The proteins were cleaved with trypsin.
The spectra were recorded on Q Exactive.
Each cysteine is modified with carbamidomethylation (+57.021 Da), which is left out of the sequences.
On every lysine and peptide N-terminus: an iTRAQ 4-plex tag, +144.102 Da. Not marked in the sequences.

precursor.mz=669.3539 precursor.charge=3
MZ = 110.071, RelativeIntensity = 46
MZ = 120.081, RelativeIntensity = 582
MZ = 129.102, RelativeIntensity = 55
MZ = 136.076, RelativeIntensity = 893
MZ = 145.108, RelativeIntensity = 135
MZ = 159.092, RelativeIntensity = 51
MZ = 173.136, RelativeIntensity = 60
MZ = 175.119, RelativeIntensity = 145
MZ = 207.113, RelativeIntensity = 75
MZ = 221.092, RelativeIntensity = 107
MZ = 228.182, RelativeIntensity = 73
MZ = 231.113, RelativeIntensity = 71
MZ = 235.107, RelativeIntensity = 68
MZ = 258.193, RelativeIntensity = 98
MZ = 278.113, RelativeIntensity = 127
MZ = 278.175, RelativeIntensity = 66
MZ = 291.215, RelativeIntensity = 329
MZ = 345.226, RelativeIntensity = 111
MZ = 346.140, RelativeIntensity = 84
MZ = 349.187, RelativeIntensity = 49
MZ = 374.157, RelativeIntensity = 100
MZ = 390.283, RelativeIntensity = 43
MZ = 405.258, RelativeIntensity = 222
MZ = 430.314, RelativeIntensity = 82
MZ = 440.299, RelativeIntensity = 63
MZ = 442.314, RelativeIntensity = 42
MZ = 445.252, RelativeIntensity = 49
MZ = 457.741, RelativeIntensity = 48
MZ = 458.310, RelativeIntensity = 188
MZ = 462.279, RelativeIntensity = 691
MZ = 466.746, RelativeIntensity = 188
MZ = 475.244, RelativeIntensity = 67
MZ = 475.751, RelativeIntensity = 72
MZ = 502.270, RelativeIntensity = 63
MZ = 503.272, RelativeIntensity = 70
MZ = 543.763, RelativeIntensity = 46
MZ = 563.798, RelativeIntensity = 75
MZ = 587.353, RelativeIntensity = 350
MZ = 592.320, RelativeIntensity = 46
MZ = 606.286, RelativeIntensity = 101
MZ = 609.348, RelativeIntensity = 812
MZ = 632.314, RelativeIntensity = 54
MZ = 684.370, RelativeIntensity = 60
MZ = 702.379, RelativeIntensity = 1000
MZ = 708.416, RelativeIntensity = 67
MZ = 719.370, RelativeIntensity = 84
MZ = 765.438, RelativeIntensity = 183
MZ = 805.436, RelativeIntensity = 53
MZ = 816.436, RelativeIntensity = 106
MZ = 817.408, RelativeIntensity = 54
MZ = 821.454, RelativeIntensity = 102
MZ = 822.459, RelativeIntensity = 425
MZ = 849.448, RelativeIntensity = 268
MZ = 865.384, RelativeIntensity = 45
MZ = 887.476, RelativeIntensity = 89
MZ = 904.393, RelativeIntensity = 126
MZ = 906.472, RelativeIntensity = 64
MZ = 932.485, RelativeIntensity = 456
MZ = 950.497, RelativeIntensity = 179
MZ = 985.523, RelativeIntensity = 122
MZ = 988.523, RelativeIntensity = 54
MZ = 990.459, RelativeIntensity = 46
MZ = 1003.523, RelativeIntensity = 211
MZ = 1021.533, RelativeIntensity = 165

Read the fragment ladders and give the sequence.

A neutral mass of 2005.040 Da follows from the precursor at m/z 669.3539 with charge 3+.

From a start of water plus a proton (19.018), the y ions read from the C-terminal end:
y1 291.215: +272.197 = K(+144.10)
y2 405.258: +114.043 = N
y3 462.279: +57.021 = G
y4 609.348: +147.069 = F
y5 708.416: +99.068 = V
y6 765.438: +57.022 = G
y7 822.459: +57.021 = G
y8 985.523: +163.064 = Y
What is left from the last y ion to MH+: 1020.52 = an open gap

Start at 1.007 (a proton) and follow the b series from the N-terminus:
b1 258.193: +257.186 = L/I with the terminal +144.10
b2 345.226: +87.033 = S
b3 458.310: +113.084 = L/I
b4 587.353: +129.043 = E
b5 702.379: +115.026 = D
b6 849.448: +147.069 = F
b7 950.497: +101.049 = T
b8 1021.533: +71.036 = A

Result: LSIEDFTAYGGVFGNK, 2005.040 Da (calculated). The mass differences alone cannot distinguish L from I.

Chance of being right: 0.99
Peaks accounted for: 291.22 is y1; 405.26 is y2; 462.28 is y3; 609.35 is y4; 708.42 is y5; 765.44 is y6; 822.46 is y7; 985.52 is y8; 258.19 is b1; 345.23 is b2; 458.31 is b3; 587.35 is b4; 702.38 is b5; 849.45 is b6; 950.50 is b7; 1021.53 is b8; 445.25 is y3-NH3; 592.32 is y4-NH3; 805.44 is y7-NH3; 440.30 is b3-H2O; 684.37 is b5-H2O; 932.49 is b7-H2O; 1003.52 is b8-H2O; 430.31 is a3; 821.45 is a6; 207.11 is AY-CO internal; 221.09 is YG internal; 235.11 is AY internal; 278.11 is YGG internal; 120.08 is F immonium; 136.08 is Y immonium; 145.11 is intact tag